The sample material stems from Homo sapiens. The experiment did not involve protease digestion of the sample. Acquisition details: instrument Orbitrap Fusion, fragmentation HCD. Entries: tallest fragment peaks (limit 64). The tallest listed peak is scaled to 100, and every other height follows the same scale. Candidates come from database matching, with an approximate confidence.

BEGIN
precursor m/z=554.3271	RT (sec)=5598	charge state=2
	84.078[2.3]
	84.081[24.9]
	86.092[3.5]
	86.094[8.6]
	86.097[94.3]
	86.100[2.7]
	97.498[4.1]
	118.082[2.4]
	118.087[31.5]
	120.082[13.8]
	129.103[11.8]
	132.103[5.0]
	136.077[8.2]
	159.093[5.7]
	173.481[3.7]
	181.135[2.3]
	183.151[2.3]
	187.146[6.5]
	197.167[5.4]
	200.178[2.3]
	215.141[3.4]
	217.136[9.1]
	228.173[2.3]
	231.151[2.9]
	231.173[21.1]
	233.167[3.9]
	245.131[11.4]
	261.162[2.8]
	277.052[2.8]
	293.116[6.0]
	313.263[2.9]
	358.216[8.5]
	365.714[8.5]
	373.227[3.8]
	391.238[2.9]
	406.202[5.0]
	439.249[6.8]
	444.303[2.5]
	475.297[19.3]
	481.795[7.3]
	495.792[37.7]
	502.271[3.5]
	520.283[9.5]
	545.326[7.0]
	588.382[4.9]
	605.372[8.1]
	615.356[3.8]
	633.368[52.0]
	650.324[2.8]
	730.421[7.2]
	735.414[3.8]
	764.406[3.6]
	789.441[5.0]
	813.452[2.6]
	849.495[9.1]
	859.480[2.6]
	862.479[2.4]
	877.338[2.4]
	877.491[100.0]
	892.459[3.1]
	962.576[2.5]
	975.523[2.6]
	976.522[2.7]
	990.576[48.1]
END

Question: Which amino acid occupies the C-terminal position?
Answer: Valine, V.

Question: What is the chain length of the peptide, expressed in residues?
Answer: A total of 9 residues.

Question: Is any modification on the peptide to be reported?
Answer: Modifications to report: none.

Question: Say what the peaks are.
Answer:
  118.087 y(1)
  231.173 y(2)
  475.297 y(4)
  588.382 y(5)
  228.173 b(2)
  391.238 b(3)
  520.283 b(4)
  633.368 b(5)
  730.421 b(6)
  365.714 b(6) 2+
  877.491 b(7)
  439.249 b(7) 2+
  990.576 b(8)
  495.792 b(8) 2+
  862.479 y(7)-H2O
  373.227 b(3)-H2O
  502.271 b(4)-H2O
  615.356 b(5)-H2O
  859.480 b(7)-H2O
  200.178 a(2)
  605.372 a(5)
  849.495 a(7)
  962.576 a(8)
  545.326 precursor-H2O 2+
  217.136 PF-CO internal
  233.167 FL-CO internal
  245.131 PF internal
  261.162 FL internal
  293.116 YE internal
  358.216 LPF internal
  406.202 YEL internal
  84.081 immonium K-NH3
  86.097 immonium L/I
  120.082 immonium F
  136.077 immonium Y

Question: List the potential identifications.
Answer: KVYELPFLV
Assignment confidence: 99%

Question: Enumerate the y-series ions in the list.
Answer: y1, y2, y4 and y5.

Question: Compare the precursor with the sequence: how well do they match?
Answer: The mass error is +1.9 ppm, as the calculated m/z is 554.3261.

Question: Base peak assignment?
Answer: It is b(7) at m/z 877.491: the first 7 residues (KVYELPF), charge 1+.